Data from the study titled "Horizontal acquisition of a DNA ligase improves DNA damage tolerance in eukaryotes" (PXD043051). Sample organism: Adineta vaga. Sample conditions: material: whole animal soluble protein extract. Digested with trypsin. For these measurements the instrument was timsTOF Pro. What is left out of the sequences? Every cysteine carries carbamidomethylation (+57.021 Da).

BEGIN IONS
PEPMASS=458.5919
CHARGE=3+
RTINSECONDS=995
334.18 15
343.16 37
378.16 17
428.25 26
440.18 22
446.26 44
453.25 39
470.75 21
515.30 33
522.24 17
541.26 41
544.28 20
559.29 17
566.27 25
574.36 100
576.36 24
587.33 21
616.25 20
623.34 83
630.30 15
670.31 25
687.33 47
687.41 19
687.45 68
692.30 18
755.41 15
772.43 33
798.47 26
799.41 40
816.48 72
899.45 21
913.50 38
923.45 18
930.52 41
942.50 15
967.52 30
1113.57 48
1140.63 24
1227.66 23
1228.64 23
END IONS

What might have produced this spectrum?
KSEVNELKGELK
Confidence: 99%
Other candidates: none found

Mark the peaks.
internal EVN 343.16 | y4-H2O+ 428.25 | y4+ 446.26 | y9++ 515.30 | b5-NH3+ 541.26 | y5+ 574.36 | y11++ 623.34 | b6-NH3+ 670.31 | b6+ 687.33 | y6+ 687.45 | y7-H2O+ 798.47 | y7+ 816.48 | y8-NH3+ 913.50 | y8+ 930.52 | b9-H2O+ 967.52 | y10-H2O+ 1140.63 | b11+ 1227.66 | y11-NH3+ 1228.64